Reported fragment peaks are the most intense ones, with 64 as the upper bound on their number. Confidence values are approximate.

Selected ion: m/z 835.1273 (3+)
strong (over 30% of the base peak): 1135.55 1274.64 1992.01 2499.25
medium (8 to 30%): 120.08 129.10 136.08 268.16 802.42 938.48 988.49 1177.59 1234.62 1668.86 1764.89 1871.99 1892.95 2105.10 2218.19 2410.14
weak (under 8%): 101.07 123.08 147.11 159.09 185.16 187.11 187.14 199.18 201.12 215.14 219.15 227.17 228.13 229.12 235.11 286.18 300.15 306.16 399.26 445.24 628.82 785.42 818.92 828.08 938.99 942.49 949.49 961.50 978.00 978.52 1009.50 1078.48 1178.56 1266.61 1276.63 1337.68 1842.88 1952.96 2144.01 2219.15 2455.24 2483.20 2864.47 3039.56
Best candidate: VSVLIVQQTDTSDPEKVVSAFLK
Confidence in the match: very likely, 90%
Mods: none
Monoisotopic mass: 2502.3581 Da
Error: +0.8 ppm
Bonds covered: 8 of 22
Measured neutral mass: 2502.360 Da
Annotation:
m/z 1992.01: y18
m/z 120.08: F immonium
m/z 2105.10: y19
m/z 1892.95: y17
m/z 2218.19: y20
m/z 1764.89: y16
m/z 268.16: b3-H2O
m/z 129.10: y1-H2O
m/z 101.07: Q immonium
m/z 286.18: b3
m/z 187.11: b2
m/z 147.11: y1
m/z 399.26: b4
m/z 961.50: b18-NH3 2+
m/z 818.92: y15 2+

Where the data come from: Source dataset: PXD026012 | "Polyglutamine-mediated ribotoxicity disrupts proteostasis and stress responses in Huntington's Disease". Species in the dataset: Homo sapiens and Mus musculus. Recorded for this sample: method: HCD, Orbitrap MS/MS peak list (MaxQuant). Enzymatic digestion was performed using trypsin. Peaks come from MaxQuant's processed lists, in which most multiply charged fragments are given as 1+.